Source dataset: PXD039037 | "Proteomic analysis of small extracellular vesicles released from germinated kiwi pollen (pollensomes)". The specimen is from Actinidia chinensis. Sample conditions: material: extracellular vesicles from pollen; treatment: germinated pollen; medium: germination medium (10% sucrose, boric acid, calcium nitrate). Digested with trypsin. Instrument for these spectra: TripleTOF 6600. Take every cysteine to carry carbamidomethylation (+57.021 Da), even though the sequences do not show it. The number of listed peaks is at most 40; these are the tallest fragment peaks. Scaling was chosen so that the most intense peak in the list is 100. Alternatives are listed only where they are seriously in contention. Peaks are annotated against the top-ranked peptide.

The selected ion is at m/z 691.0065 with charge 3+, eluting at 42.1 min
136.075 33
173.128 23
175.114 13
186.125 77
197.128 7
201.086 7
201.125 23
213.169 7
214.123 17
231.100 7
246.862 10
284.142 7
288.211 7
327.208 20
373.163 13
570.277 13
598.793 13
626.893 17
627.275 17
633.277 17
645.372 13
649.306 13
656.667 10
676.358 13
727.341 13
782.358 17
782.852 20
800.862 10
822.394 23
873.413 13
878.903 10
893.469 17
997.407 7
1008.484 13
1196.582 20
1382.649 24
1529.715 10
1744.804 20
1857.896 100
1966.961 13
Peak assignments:
645.37 y5
893.47 y7
570.28 y9^2
1196.58 y10
598.79 y10^2
1382.65 y11
1529.72 y12
822.39 y13^2
1744.80 y14
1857.90 y15
327.21 b3
186.13 a2
Sequences that fit:
1) NVLTNFWGMDFTNDKLR (99%)
Elemental formula: C93H139N25O27S
Precursor error: -0.8 ppm
Bonds covered: 9 of 16
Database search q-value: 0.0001
Neutral mass: 2069.998 Da